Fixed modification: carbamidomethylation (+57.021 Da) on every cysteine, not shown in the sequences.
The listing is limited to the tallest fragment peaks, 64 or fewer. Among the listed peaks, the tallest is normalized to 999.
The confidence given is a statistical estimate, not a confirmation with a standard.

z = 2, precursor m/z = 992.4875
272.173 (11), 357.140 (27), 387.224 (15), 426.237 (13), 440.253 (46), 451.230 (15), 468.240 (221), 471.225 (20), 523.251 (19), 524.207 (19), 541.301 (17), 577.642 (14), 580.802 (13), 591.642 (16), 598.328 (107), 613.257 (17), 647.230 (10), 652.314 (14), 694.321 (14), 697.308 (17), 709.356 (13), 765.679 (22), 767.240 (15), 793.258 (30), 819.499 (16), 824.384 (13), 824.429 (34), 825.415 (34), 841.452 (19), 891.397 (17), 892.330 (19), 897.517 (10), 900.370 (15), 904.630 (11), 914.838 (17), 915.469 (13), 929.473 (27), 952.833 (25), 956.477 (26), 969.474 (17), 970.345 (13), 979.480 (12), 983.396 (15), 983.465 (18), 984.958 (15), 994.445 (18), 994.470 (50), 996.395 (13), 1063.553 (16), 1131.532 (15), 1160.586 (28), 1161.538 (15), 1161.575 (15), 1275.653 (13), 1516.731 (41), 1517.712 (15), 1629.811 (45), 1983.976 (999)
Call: AGPELPSGDPAPAPEGPTAPR (0.90)
Modifications: none | Chemical formula: C86H134N24O30 | Theoretical neutral mass: 1982.9698 Da | Mass error: -4.7 ppm | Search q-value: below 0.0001 | Protein: Reticulon (RTN1, E1BP30) | Location: 532-552 | Organism: Bos taurus | Measured neutral mass: 1982.960 Da | Order not shown by the fragments: A1-E4, P6-G8, A11-A13, P14-E15, P17-A19, P20-R21
Peak identities: 1983.976 p, 468.240 b5, 598.328 y6, 1629.811 y17, 1516.731 y16, 824.429 y8, 1160.586 y12, 357.140 PSGD internal, 541.301 y5, 1063.553 y11, 709.356 b8, 824.384 b9, 1275.653 y13, 580.802 y12(2+), 272.173 y2

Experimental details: The material is from Bos taurus. Protein digestion was performed with trypsin. What were the spectra measured on? timsTOF.